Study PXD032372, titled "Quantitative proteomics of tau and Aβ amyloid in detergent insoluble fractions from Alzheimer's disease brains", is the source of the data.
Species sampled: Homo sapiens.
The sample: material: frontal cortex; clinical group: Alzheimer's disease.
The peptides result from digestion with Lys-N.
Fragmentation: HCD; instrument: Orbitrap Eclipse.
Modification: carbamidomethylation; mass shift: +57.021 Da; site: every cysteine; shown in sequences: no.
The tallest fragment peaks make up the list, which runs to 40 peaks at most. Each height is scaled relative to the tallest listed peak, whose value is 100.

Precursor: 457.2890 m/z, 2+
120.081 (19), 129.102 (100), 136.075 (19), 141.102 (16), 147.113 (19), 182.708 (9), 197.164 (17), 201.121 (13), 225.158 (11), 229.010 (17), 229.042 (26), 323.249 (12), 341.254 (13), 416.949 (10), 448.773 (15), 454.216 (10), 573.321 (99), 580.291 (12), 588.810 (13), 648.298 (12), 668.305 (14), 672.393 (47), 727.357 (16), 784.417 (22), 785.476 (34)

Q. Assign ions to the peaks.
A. 147.113 = y1, 573.321 = y5, 672.393 = y6, 785.476 = y7, 341.254 = b3, 129.102 = y1-H2O, 225.158 = b2-NH3, 448.773 = parent-NH3 2+, 201.121 = int(SL)

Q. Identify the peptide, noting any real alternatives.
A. KLVPESLK
Reliability: firm
Close rivals: none

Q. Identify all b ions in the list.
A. b3.

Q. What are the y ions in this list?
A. y1, y5, y6 and y7.